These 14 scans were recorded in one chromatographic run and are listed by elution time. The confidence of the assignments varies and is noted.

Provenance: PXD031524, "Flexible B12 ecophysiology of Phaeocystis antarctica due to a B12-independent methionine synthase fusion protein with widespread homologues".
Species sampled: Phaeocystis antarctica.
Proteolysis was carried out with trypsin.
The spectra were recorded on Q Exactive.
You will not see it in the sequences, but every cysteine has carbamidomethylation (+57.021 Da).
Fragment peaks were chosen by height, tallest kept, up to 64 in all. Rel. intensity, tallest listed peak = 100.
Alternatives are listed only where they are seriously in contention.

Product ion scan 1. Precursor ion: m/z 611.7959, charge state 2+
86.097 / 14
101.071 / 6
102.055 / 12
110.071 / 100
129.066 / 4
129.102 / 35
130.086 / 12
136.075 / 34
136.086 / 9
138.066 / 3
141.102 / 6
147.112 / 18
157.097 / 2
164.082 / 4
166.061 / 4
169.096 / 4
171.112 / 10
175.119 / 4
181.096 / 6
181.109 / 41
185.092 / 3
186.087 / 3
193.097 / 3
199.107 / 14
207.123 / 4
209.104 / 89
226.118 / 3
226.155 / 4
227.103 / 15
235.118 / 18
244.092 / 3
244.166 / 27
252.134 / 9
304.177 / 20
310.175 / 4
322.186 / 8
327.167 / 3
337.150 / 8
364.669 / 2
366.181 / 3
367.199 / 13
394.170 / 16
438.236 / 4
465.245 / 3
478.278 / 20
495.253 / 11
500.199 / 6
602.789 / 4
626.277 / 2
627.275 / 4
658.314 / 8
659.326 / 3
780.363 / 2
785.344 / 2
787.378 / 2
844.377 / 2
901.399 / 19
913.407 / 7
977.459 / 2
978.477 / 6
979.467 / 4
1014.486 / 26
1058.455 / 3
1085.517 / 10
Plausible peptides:
1) HAIGGEYGAGYK - 0.99
What each peak is: 86.10: imm(L/I), 101.07: internal GA-CO, 102.06: imm(E), 110.07: imm(H), 129.07: internal GA, 129.10: y1-H2O, 130.09: y1-NH3, 136.08: imm(Y), 147.11: y1, 171.11: internal IG, 181.11: a2, 186.09: internal GAG, 209.10: b2, 244.09: internal GGE, 304.18: b3-H2O, 310.18: y2, 322.19: b3, 364.67: b7 2+, 367.20: y3, 438.24: y4, 495.25: y5, 602.79: precursor-H2O 2+, 658.31: y6, 785.34: b8, 844.38: y8, 901.40: y9, 913.41: b10, 1014.49: y10, 1058.46: b11-H2O, 1085.52: y11

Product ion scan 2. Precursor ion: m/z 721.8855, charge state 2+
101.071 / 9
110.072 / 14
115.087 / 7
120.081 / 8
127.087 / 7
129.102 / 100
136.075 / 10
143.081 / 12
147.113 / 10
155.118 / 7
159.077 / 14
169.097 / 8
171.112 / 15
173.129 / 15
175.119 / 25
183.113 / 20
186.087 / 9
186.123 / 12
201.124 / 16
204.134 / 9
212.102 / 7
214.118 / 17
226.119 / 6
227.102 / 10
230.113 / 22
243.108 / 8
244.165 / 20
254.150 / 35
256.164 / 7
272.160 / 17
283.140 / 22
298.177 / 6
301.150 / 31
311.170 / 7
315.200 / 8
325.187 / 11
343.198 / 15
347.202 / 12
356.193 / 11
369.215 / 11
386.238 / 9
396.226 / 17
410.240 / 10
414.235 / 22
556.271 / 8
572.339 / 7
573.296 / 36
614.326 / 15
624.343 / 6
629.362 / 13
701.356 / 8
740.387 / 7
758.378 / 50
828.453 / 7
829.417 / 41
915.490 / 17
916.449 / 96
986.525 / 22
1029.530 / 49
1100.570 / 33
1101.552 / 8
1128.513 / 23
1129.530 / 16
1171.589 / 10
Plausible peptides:
1) LSAAALSAGQPEATR - 0.99
What each peak is: 101.07: imm(Q), 115.09: internal AA-CO, 143.08: internal AA, 159.08: internal SA, 173.13: a2, 175.12: y1, 183.11: b2-H2O, 186.09: internal GQ, 201.12: b2, 212.10: internal SAA-H2O, 214.12: internal AAA, 226.12: internal QP, 227.10: internal PE, 230.11: internal SAA, 244.17: a3, 254.15: b3-H2O, 256.16: internal AAL, 272.16: b3, 283.14: internal GQP, 301.15: internal SAAA, 315.20: a4, 325.19: b4-H2O, 343.20: b4, 347.20: y3, 386.24: a5, 396.23: b5-H2O, 414.24: b5, 556.27: y5-NH3, 573.30: y5, 701.36: y6, 758.38: y7, 829.42: y8, 916.45: y9, 1029.53: y10, 1100.57: y11
Likely also present: LGANVASAQGPTGLGK/2 at m/z 720.89, with 147.11: y1, 171.11: b2, 204.13: y2, 356.19: b4, 572.34: y6, 629.36: y7, 828.45: y9, 915.49: y10, 986.53: y11

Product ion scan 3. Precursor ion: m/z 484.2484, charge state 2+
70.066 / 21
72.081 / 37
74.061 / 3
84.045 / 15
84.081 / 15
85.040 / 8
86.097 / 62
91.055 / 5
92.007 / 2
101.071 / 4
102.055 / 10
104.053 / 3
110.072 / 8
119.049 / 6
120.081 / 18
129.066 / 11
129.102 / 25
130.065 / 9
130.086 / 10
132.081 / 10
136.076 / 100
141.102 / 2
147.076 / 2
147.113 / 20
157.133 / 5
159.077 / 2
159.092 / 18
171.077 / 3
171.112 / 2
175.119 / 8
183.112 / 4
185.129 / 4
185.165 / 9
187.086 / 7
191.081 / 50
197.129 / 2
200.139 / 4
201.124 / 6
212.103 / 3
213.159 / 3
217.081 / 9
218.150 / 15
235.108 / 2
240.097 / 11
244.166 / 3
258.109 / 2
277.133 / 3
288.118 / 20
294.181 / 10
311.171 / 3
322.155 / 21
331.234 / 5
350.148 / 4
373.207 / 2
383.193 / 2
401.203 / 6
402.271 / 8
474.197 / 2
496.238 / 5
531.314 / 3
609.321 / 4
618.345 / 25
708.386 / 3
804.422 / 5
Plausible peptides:
1) YWSEALAK - 0.99
What each peak is: 84.05: imm(E-H2O), 84.08: imm(K-NH3), 86.10: imm(L/I), 102.06: imm(E), 129.10: y1-H2O, 130.09: y1-NH3, 136.08: imm(Y), 147.11: y1, 157.13: internal AL-CO, 159.09: imm(W), 185.13: internal AL, 200.14: y2-H2O, 201.12: y2-NH3, 217.08: internal SE, 218.15: y2, 288.12: internal SEA, 322.16: a2, 331.23: y3, 350.15: b2, 401.20: internal SEAL, 402.27: y4, 474.20: internal WSEA, 531.31: y5, 618.35: y6, 804.42: y7

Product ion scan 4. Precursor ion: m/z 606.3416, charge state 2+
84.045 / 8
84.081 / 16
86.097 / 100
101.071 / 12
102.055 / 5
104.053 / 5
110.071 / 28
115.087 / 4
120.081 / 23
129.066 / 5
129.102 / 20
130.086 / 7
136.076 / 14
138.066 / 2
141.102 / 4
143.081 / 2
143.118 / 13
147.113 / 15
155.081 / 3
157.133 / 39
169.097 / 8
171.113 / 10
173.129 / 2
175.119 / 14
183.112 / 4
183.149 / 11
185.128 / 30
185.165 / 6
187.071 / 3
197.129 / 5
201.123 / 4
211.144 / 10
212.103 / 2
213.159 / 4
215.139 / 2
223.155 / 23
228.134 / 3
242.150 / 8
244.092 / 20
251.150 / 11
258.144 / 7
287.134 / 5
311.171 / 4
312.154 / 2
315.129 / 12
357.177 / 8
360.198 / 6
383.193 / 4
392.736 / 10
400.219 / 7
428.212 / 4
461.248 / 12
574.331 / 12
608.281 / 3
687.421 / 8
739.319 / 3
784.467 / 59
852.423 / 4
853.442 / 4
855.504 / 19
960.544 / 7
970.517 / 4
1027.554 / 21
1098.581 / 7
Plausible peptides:
1) LAGDAPLLTGQR - 0.99
What each peak is: 84.05: imm(Q-NH3), 86.10: imm(L/I), 101.07: imm(Q), 129.07: internal AG, 141.10: internal AP-CO, 157.13: a2, 169.10: internal AP, 175.12: y1, 183.15: internal PL-CO, 185.13: b2, 187.07: internal DA, 197.13: internal LT-H2O, 211.14: internal PL, 215.14: internal LT, 242.15: b3, 244.09: internal AGD, 287.13: internal TGQ, 315.13: internal AGDA, 357.18: b4, 360.20: y3, 392.74: y7 2+, 400.22: a5, 428.21: b5, 461.25: y4, 574.33: y5, 687.42: y6, 784.47: y7, 855.50: y8, 970.52: y9, 1027.55: y10, 1098.58: y11

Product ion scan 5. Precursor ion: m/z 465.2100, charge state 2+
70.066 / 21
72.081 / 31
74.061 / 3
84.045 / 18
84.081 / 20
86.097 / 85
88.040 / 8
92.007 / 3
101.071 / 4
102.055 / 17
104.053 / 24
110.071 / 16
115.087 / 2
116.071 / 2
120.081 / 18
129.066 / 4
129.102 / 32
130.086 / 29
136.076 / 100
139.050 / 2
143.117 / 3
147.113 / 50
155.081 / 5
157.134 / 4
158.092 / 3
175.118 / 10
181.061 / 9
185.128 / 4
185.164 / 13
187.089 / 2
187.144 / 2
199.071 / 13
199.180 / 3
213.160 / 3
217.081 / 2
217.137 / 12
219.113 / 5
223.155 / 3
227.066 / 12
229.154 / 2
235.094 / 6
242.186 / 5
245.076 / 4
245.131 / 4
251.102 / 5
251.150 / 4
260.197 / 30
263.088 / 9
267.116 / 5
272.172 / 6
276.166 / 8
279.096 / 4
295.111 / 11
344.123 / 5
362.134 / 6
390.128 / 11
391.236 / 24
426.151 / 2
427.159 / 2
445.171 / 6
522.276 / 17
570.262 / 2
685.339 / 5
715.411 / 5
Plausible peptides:
1) EDYMMLK - 0.99
What each peak is: 84.05: imm(E-H2O), 84.08: imm(K-NH3), 86.10: imm(L/I), 88.04: imm(D), 102.06: a1, 104.05: imm(M), 129.10: y1-H2O, 130.09: y1-NH3, 136.08: imm(Y), 147.11: y1, 217.08: a2, 217.14: internal ML-CO, 227.07: b2-H2O, 235.09: internal MM-CO, 242.19: y2-H2O, 245.08: b2, 245.13: internal ML, 251.10: internal DY-CO, 260.20: y2, 263.09: internal MM, 267.12: internal YM-CO, 279.10: internal DY, 295.11: internal YM, 390.13: b3-H2O, 391.24: y3, 426.15: internal YMM, 522.28: y4, 685.34: y5

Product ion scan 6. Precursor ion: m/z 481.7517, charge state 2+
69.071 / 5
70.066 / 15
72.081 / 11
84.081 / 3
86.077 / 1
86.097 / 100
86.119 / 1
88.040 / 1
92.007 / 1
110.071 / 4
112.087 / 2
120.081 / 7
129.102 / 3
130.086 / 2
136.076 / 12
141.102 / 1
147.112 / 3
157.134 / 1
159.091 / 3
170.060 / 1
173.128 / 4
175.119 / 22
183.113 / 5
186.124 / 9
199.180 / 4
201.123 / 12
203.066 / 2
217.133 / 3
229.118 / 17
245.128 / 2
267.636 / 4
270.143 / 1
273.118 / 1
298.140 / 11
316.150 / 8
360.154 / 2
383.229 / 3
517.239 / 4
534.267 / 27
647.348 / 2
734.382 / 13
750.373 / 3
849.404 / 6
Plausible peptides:
1) IDSLPFDR - 0.99
What each peak is: 70.07: imm(P), 86.10: imm(L/I), 88.04: imm(D), 112.09: imm(R-NH3), 120.08: imm(F), 175.12: y1, 201.12: a2, 203.07: internal DS, 217.13: internal PF-CO, 229.12: b2, 245.13: internal PF, 267.64: y4 2+, 273.12: y2-NH3, 298.14: b3-H2O, 316.15: b3, 360.15: internal PFD, 517.24: y4-NH3, 534.27: y4, 647.35: y5, 734.38: y6, 849.40: y7

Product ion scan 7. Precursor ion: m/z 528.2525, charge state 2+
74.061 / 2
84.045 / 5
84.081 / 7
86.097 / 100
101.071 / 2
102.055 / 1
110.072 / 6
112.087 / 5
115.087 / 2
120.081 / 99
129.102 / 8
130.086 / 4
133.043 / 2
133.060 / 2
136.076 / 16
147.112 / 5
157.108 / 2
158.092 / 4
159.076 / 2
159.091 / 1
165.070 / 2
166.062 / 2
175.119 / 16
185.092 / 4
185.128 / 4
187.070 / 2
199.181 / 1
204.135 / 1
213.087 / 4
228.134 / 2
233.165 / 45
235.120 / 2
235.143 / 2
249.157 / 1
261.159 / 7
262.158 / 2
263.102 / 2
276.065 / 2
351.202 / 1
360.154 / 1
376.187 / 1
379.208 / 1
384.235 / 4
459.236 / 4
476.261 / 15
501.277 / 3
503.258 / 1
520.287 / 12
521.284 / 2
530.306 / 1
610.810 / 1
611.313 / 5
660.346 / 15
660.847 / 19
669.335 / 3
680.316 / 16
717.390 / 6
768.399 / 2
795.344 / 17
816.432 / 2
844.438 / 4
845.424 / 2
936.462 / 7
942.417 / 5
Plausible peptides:
1) LFDCPTFR - 0.99
What each peak is: 74.06: imm(T), 86.10: imm(L/I), 112.09: imm(R-NH3), 120.08: imm(F), 133.04: imm(C(cam)), 157.11: y1-H2O, 158.09: y1-NH3, 175.12: y1, 233.17: a2, 261.16: b2, 263.10: internal FD, 276.07: internal DC, 376.19: b3, 503.26: y4-NH3, 520.29: y4, 680.32: y5, 795.34: y6, 942.42: y7

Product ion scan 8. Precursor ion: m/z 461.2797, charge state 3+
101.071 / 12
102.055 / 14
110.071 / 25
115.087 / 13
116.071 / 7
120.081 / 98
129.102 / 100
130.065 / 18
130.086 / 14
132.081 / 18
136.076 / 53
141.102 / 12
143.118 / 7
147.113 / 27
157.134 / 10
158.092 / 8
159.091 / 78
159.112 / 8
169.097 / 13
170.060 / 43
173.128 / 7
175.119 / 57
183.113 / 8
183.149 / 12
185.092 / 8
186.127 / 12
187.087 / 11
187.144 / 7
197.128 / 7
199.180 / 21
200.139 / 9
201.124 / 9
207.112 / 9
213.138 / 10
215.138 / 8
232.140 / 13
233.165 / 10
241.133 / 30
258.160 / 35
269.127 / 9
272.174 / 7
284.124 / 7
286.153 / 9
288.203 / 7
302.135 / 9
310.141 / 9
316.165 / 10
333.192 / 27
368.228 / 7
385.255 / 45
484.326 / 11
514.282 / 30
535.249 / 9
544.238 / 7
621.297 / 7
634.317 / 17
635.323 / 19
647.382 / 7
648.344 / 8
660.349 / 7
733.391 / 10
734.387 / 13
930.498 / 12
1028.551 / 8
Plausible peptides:
1) ILKPPDAYVPIR - 0.99
What each peak is: 136.08: imm(Y), 158.09: y1-NH3, 175.12: y1, 199.18: a2, 284.12: internal PDA, 288.20: y2, 310.14: internal PPD, 368.23: b7 2+, 385.26: y3, 484.33: y4, 514.28: y9 2+, 544.24: internal PPDAY, 647.38: y5, 930.50: y8

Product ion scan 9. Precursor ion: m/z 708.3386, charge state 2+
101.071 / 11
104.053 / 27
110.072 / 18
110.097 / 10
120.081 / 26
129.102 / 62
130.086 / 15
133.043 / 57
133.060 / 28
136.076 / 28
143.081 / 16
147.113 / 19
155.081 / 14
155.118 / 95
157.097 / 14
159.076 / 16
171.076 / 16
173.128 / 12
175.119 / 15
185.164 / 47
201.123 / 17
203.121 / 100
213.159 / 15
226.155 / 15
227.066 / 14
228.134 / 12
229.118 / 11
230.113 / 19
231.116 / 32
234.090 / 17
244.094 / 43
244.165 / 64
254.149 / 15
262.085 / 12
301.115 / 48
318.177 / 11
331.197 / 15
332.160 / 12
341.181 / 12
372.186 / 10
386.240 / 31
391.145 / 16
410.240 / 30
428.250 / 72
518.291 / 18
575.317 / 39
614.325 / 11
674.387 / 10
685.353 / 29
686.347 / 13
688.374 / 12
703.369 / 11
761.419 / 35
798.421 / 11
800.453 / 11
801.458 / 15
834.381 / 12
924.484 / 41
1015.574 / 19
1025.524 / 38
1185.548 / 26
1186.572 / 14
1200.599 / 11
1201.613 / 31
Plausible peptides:
1) VMCTYSVFPSPK - 0.99
What each peak is: 104.05: imm(M), 120.08: imm(F), 129.10: y1-H2O, 130.09: y1-NH3, 133.04: imm(C(cam)), 136.08: imm(Y), 147.11: y1, 203.12: a2, 226.16: y2-H2O, 231.12: b2, 244.17: y2, 331.20: y3, 332.16: internal FPS, 391.15: b3, 410.24: y4-H2O, 428.25: y4, 575.32: y5, 674.39: y6, 761.42: y7, 924.48: y8, 1025.52: y9, 1185.55: y10

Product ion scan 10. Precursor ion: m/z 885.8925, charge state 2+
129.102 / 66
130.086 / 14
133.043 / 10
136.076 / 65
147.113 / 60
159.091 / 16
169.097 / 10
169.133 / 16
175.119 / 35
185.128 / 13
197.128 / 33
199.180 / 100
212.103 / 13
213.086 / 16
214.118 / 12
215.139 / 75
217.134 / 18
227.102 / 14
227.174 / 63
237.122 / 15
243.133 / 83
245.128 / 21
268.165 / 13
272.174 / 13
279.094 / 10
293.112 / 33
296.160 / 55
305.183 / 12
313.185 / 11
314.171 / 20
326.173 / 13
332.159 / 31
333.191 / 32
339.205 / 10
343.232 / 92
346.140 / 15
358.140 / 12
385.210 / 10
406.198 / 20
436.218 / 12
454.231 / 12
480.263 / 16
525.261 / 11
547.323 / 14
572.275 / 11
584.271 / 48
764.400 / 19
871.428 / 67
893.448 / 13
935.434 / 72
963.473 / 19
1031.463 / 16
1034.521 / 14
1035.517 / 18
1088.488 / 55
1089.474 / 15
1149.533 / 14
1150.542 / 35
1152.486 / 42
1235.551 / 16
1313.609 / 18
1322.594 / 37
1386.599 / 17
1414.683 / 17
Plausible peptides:
1) ELAASFGCPWM(+15.99)EASAK - 0.90
What each peak is: 129.10: y1-H2O, 130.09: y1-NH3, 133.04: imm(C(cam)), 147.11: y1, 159.09: imm(W), 215.14: a2, 243.13: b2, 296.16: b3-H2O, 305.18: y3, 314.17: b3, 385.21: b4, 454.23: b5-H2O, 871.43: y8-CH4SO, 935.43: y8, 1031.46: y9-CH4SO, 1088.49: y10-CH4SO, 1152.49: y10, 1235.55: y11-CH4SO, 1322.59: y12-CH4SO, 1386.60: y12

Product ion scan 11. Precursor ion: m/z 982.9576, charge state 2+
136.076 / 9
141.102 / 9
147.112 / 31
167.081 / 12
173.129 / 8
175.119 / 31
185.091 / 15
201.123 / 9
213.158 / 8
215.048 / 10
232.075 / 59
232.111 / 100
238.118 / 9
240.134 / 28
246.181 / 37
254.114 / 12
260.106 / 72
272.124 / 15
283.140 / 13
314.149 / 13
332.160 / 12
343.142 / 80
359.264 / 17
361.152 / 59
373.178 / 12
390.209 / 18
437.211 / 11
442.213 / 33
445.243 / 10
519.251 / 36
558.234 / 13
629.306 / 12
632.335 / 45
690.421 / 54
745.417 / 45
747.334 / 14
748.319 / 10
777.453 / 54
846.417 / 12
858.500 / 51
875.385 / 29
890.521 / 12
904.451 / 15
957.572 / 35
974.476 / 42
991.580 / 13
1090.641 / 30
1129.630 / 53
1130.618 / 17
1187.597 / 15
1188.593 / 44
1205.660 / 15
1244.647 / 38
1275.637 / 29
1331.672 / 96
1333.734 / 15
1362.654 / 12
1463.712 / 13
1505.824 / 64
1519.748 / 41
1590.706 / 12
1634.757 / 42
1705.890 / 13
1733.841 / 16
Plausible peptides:
1) ACVDGMSDGDVILLENTR - 0.99
What each peak is: 175.12: y1, 232.08: b2, 272.12: internal VDG, 373.18: y3-NH3, 390.21: y3, 519.25: y4, 632.34: y5, 745.42: y6, 858.50: y7, 957.57: y8, 1129.63: y10, 1244.65: y11, 1331.67: y12, 1519.75: y14, 1634.76: y15, 1733.84: y16
Likely also present: CVTVGDKDVTISPSFLVK/2 at m/z 983.02, with 147.11: y1, 246.18: y2, 260.11: b2, 359.26: y3, 361.15: b3, 690.42: y6, 777.45: y7, 875.39: b8, 991.58: y9, 1090.64: y10, 1188.59: b11, 1505.82: y14

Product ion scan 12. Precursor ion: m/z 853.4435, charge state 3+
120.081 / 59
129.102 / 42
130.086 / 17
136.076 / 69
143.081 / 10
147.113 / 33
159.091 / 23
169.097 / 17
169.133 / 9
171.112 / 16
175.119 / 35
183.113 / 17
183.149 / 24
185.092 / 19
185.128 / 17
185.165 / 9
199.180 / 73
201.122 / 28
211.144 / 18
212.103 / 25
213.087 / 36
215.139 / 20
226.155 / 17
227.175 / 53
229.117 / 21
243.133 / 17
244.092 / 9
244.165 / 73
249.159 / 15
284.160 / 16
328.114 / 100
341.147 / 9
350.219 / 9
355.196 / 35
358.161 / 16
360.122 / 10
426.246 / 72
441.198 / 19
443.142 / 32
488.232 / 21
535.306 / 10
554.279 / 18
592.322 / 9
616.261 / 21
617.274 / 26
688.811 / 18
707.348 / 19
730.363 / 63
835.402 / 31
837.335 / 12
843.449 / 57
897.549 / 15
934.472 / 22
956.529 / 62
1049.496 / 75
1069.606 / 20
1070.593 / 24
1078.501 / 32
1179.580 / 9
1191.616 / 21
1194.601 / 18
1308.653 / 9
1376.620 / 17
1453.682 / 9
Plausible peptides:
1) VLHNAGDQVDPDDLLLLIEDEPK - 0.90
What each peak is: 129.10: y1-H2O, 130.09: y1-NH3, 147.11: y1, 185.17: a2, 226.16: y2-H2O, 244.09: internal AGD, 244.17: y2, 328.11: internal DPD, 350.22: b3, 355.20: y3-H2O, 358.16: internal IED, 441.20: internal PDDL, 443.14: internal DPDD, 488.23: y4, 535.31: b5, 554.28: internal PDDLL, 592.32: b6, 617.27: y5, 688.81: b13 2+, 707.35: b7, 730.36: y6, 835.40: b8, 843.45: y7, 934.47: b9, 956.53: y8, 1049.50: b10, 1069.61: y9, 1376.62: b13

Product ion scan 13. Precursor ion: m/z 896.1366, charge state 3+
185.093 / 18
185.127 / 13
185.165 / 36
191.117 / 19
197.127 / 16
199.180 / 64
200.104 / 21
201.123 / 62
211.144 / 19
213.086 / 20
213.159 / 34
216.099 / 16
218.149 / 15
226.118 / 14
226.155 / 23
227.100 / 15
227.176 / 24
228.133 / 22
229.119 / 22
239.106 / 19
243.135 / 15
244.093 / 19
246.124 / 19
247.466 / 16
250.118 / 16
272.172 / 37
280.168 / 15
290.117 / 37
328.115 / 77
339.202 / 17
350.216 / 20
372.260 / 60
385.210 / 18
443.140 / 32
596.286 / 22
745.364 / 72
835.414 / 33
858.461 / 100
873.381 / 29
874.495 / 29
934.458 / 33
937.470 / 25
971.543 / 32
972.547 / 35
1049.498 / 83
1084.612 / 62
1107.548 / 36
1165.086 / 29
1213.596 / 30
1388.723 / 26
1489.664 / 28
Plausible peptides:
1) VLHNAGDQVDPDDLLLLIEDEPKK - 0.90
What each peak is: 185.17: a2, 213.16: b2, 244.09: internal AGD, 328.12: internal DPD, 350.22: b3, 372.26: y3, 443.14: internal DPDD, 745.36: y6, 835.41: b8, 858.46: y7, 934.46: b9, 971.54: y8, 972.55: y8 M+1, 1049.50: b10, 1084.61: y9, 1489.66: b14

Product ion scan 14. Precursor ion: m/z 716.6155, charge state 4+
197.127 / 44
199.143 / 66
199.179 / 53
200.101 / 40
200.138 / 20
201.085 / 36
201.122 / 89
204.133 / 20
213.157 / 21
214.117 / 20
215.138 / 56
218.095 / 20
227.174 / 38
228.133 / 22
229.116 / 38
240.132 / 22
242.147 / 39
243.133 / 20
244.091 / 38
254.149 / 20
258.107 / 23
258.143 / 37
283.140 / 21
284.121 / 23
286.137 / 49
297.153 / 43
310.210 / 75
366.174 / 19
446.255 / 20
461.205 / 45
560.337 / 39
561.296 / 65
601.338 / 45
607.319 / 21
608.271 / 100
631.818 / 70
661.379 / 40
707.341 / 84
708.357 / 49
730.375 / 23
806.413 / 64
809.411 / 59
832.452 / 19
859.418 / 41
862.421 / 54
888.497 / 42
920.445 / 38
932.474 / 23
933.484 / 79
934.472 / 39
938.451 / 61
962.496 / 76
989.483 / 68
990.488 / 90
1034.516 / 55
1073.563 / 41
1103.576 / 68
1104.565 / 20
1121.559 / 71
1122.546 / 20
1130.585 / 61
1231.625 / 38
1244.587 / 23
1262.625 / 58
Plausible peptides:
1) NM(+15.99)ISGAAQADVALLMVPADGNFTTAIQK - 0.30
2) NMISGAAQADVALLM(+15.99)VPADGNFTTAIQK - 0.30
What each peak is (best match): 258.14: y2-NH3, 560.34: y5, 631.82: y12 2+, 661.38: y6, 962.50: y9-NH3, 1262.63: y12